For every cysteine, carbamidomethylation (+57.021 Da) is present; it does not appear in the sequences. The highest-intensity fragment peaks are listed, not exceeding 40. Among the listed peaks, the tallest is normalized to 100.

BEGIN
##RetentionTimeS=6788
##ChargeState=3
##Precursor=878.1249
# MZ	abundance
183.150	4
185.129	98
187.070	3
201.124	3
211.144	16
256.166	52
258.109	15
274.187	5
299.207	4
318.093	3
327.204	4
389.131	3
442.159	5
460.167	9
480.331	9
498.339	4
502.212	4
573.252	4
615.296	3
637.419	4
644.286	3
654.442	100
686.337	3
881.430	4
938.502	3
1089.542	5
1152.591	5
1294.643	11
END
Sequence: ALAADSDILLM(ox)DEAFSALDPLIRR (0.90)
Mods: oxidation on M11
Theoretical neutral mass: 2631.3578 Da
Backbone bonds with an ion: 6 of 23
Order not shown by the fragments: A1-L2, D5-D7, L9-D19, P20-R24
Matched peaks:
183.150,internal-PL-CO
185.129,b2
187.070,internal-AD
211.144,internal-PL
256.166,b3
258.109,internal-AAD
299.207,a4
318.093,internal-DSD
327.204,b4
389.131,internal-ADSD
480.331,internal-PLIR
637.419,y5-NH3
644.286,b7
654.442,y5
938.502,y16^2

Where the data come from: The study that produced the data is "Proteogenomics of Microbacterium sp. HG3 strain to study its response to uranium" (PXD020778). Organism of origin: Microbacterium sp. Recorded for this sample: strain: HG3. Cleaved with trypsin. The mass spectrometer was Q Exactive HF.